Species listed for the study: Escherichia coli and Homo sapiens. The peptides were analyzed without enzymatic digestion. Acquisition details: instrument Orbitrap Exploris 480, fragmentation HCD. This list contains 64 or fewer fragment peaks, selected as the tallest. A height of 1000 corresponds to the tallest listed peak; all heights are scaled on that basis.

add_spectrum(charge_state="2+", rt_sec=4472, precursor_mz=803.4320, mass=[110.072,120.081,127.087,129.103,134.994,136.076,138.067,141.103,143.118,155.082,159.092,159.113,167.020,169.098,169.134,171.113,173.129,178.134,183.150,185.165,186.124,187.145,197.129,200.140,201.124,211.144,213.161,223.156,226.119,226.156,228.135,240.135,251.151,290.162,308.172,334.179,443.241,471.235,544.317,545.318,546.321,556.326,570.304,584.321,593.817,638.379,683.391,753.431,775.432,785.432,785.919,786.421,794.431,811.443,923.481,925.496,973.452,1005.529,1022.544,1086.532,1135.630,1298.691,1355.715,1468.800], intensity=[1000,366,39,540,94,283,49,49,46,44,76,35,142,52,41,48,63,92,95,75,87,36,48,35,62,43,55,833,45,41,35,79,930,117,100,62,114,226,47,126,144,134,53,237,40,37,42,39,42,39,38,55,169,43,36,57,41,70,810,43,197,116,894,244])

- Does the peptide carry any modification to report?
  No, nothing to report.

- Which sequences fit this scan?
  HLGYLPNQLFRTF - 0.99

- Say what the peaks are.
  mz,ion
110.072,H immonium
251.151,b2
1355.715,y11
223.156,a2
1022.544,y8
120.081,F immonium
136.076,Y immonium
1468.800,y12
584.321,b5
471.235,b4
1135.630,y9
794.431,p-H2O 2+
556.326,a5
545.318,int. QLFR
290.162,b3-H2O
1298.691,y10
443.241,a4
308.172,b3
183.150,int. LP-CO
334.179,int. LGY
925.496,y7
570.304,y4
171.113,int. LG
143.118,int. LG-CO
811.443,y6
211.144,int. LP
683.391,y5
923.481,b8

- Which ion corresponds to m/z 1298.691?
  m/z 1298.691 is identified as y10, representing the last 10 residues (YLPNQLFRTF), charge 1+.